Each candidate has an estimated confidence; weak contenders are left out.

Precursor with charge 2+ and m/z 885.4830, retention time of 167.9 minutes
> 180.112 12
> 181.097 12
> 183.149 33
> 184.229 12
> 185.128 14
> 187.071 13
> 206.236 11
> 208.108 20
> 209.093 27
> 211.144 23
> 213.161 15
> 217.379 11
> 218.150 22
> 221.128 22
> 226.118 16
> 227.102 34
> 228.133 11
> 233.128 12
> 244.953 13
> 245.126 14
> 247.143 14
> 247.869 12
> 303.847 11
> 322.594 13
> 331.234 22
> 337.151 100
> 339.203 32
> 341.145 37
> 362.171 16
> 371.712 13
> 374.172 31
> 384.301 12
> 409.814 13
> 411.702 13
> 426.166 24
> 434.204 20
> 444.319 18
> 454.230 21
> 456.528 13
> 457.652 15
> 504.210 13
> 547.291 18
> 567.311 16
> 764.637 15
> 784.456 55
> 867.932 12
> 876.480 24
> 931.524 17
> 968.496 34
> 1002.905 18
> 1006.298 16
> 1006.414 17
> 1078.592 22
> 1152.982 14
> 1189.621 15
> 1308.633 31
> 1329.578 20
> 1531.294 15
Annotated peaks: 208.11: b2-H2O, 209.09: b2-NH3, 218.15: y2, 226.12: b2, 331.23: y3, 337.15: b3-NH3, 339.20: QPL internal, 341.15: PEN internal, 374.17: FPE internal, 434.20: b4-NH3, 444.32: y4, 454.23: PENL internal, 547.29: b5-NH3, 567.31: PENLL internal, 784.46: y7, 876.48: p-H2O++, 931.52: y8, 968.50: b8-H2O, 1078.59: y9, 1189.62: y10-NH3, 1308.63: b11-H2O
Candidate peptides:
1. QPQPLQFFPENLLAK (near certain)
Modified residues: none
Theoretical neutral mass: 1768.9512 Da
Intensity explained: 51%
Backbone bonds with an ion: 7 of 14
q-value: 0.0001
From protein: Rubrerythrin diiron-binding domain-containing protein (CT1594, Q8KC32)
Location: 92-106
Observed mass: 1768.951 Da
Order not fixed by the main ion series: Q1-P2, Q3-Q6, P9-N11, A14-K15

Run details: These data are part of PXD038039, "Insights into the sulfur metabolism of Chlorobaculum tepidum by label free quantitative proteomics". The sample comes from Chlorobaculum tepidum TLS. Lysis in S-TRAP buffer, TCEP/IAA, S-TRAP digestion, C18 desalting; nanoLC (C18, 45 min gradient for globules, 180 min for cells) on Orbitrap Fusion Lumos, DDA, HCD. Sample conditions: material: whole cell lysate; time: 40 hours post incubation. Digestion enzyme: trypsin. Peptides were fragmented with HCD.